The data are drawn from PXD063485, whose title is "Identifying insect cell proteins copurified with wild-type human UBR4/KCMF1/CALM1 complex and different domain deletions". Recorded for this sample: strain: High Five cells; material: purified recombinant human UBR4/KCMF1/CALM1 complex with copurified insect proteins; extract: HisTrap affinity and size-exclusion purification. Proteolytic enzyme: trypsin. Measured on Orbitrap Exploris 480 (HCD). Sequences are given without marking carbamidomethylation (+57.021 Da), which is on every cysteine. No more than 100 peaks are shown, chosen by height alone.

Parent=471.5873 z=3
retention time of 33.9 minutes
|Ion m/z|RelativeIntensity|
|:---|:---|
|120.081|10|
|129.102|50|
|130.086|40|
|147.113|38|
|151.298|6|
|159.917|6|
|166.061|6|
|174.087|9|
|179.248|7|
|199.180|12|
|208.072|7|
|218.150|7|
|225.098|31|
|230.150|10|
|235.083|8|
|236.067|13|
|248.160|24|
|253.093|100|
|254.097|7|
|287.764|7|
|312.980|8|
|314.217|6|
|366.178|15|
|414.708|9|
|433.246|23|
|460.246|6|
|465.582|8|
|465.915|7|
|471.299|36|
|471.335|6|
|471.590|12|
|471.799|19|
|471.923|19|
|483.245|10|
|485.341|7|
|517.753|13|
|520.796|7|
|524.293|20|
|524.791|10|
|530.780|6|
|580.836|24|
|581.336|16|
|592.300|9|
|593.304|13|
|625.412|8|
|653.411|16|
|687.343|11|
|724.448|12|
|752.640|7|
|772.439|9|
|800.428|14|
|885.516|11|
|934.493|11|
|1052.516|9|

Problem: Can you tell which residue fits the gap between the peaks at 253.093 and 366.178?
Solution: Observed 113.085, residue mass 113.084, matched to leucine or isoleucine (L/I).

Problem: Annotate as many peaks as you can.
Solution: 129.102 (y(1)-H2O+), 130.086 (y(1)-NH3+), 147.113 (y(1)+), 225.098 (a(2)+), 230.150 (y(2)-H2O+), 235.083 (b(2)-H2O+), 248.160 (y(2)+), 253.093 (b(2)+), 254.097 (b(2)+ 13C), 366.178 (b(3)+), 433.246 (y(11)+++), 465.582 (precursor-H2O+++), 465.915 (precursor-H2O+++ 13C), 471.590 (precursor+++), 471.923 (precursor+++ 13C), 483.245 (b(8)++), 517.753 (b(9)-H2O++), 524.293 (y(9)++), 524.791 (y(9)++ 13C), 580.836 (y(10)++), 581.336 (y(10)++ 13C), 934.493 (y(8)+), 1052.516 (b(9)+)

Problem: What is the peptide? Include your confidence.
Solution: DHILSQRDSITK
Assignment confidence: confident, 99%